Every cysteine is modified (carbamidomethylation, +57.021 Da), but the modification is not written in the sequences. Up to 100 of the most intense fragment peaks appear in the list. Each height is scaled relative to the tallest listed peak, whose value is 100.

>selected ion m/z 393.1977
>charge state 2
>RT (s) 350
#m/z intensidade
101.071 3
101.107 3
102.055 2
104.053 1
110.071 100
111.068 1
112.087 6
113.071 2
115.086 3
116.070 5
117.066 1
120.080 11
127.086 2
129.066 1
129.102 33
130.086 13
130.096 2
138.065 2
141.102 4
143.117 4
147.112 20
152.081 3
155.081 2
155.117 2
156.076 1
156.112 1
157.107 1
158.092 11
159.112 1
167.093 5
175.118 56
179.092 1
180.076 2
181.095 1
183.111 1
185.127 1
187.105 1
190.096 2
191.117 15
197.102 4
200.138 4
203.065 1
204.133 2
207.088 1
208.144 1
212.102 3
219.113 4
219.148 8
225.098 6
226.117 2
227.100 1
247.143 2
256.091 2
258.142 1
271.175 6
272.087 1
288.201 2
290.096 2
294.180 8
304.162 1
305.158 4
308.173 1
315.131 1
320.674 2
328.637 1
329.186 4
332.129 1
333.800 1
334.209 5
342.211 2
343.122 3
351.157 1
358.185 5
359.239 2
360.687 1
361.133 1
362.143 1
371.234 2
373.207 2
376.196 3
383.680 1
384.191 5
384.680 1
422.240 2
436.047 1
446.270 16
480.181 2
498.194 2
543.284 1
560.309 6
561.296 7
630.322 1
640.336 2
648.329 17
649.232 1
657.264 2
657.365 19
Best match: HSDSALR (confident)
Theoretical neutral mass: 784.3828 Da; Intensity explained: 49%; Measured neutral mass: 784.381 Da
Fragment annotation:
  110.07 imm. H
  175.12 y1
  648.33 y6
  446.27 y4
  158.09 y1-NH3
  561.30 y5
  225.10 b2
  112.09 imm. R-NH3
  271.18 y2-NH3
  384.19 p-H2O^2
  197.10 a2
  359.24 y3
  342.21 y3-NH3
  480.18 b5-H2O
  290.10 internal SDS
  288.20 y2
  498.19 b5
  203.07 internal SD
  361.13 internal SDSA
  207.09 b2-H2O
  185.13 internal AL
  543.28 y5-H2O
  272.09 internal SDS-H2O
  630.32 y6-H2O
  157.11 y1-H2O
  384.68 p-NH3^2

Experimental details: Cleaved with trypsin. Spectra were acquired by HCD fragmentation; the instrument was Q Exactive HF.